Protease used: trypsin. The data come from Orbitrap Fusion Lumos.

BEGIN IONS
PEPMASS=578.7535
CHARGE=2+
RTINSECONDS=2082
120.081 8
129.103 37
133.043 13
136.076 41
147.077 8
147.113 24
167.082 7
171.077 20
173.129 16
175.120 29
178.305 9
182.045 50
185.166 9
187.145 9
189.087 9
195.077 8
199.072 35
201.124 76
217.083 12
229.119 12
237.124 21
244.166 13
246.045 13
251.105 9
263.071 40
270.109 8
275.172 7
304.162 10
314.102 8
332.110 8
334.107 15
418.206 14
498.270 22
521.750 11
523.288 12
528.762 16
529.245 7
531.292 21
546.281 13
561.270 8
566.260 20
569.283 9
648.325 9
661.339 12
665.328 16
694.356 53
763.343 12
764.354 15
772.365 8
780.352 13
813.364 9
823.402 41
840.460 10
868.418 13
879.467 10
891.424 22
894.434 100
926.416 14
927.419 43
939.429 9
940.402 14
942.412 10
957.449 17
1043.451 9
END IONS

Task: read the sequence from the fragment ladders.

The neutral mass is 1155.492 Da for the 2+ precursor at m/z 578.7535.

y ions in order from the C-terminus, measured from water plus a proton (19.018):
y1 175.120: +156.102 = R
y2 304.162: +129.042 = E
y3 418.206: +114.044 = N
y4 531.292: +113.086 = L/I
y5 694.356: +163.064 = Y
y6 823.402: +129.046 = E
y7 894.434: +71.032 = A
How far from the last y ion to MH+? 262.07 = maybe D + M(+15.99), or M + M; order not shown

b fragments, read from the N-terminus, starting with one proton (1.007):
b2 263.071: +262.064 = maybe D + M(+15.99), or M + M; order not shown
b3 334.107: +71.036 = A

From these steps alone: [gap 262.064]AEYLNER. Leu and Ile weigh the same, so both are written L.

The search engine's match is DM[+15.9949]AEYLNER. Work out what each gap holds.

262.064 = DM[+15.9949] (calculated 262.062)
Peptide mass: 1155.487 Da (calculated).

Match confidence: 0.99
Peak identities:
- 175.120: y1
- 304.162: y2
- 418.206: y3
- 531.292: y4
- 694.356: y5
- 823.402: y6
- 894.434: y7
- 263.071: b2
- 334.107: b3
- 199.072: b2-CH4SO
- 270.109: b3-CH4SO
- 136.076: imm Y